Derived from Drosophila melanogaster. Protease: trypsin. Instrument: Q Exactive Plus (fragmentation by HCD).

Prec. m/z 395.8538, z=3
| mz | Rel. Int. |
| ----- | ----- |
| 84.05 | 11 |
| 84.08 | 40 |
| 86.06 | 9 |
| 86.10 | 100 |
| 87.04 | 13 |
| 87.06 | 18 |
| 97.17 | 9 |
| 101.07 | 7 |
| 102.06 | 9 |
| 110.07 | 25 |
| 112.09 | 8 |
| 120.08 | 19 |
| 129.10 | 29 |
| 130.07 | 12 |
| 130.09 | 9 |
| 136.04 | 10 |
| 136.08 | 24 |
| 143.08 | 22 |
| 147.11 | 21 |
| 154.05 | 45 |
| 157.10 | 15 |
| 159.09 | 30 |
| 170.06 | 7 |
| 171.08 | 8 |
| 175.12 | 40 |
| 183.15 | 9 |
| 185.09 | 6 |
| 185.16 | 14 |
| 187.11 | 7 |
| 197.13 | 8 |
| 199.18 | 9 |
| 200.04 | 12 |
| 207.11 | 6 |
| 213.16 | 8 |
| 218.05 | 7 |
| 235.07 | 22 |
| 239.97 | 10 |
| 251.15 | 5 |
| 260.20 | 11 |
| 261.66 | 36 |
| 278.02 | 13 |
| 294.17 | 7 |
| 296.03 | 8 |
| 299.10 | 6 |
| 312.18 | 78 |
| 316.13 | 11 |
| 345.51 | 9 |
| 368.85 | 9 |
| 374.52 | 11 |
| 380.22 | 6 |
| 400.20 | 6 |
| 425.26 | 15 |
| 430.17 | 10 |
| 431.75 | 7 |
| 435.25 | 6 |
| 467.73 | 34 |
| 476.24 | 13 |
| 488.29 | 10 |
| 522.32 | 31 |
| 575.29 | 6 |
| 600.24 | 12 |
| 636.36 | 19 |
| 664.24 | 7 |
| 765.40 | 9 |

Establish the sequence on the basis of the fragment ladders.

Precursor m/z 395.8538 at 3+ works out to 1184.540 Da neutral mass.

For the y series, read from the C-terminus and start from water plus a proton (19.018):
y1 175.12: +156.10 = R
y2 312.18: +137.06 = H
y3 425.26: +113.08 = L/I
y4 522.32: +97.06 = P
y5 636.36: +114.04 = N
y6 765.40: +129.04 = E
Delta mass, final y ion to intact peptide (MH+): 420.15 = a gap of unknown composition

The b ladder begins at 1.007 (a proton) and is read from the N-terminus:
b2 235.07: +234.06 = a gap consistent with M(+15.99) + S
b? 664.24: +429.17 = a gap of unknown composition

Between the cleavages of b 235.07 and y 765.40, by the precursor mass: 186.08 = W

These singly charged ions give only part of the sequence: <234.06>WENPLHR. Mass does not tell L from I, so L stands for either.

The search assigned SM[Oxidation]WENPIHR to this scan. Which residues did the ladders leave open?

The gap of 234.06 is SM[Oxidation], calculated 234.067.
Its calculated mass is 1184.540 Da, and the precursor gives 1184.540.

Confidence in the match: 0.99
Fragment matches: 84.05 = immonium E-H2O, 86.10 = immonium L/I, 87.06 = immonium N, 102.06 = immonium E, 110.07 = immonium H, 112.09 = immonium R-NH3, 159.09 = immonium W, 171.08 = b2-CH4SO, 175.12 = y1, 235.07 = b2, 251.15 = int. IH, 261.66 = y4++, 294.17 = y2-H2O, 312.18 = y2, 316.13 = int. WE, 374.52 = precursor-CH4SO+++, 425.26 = y3, 430.17 = int. WEN, 467.73 = y7-NH3++, 476.24 = y7++, 522.32 = y4, 600.24 = b5-CH4SO, 636.36 = y5, 664.24 = b5, 765.40 = y6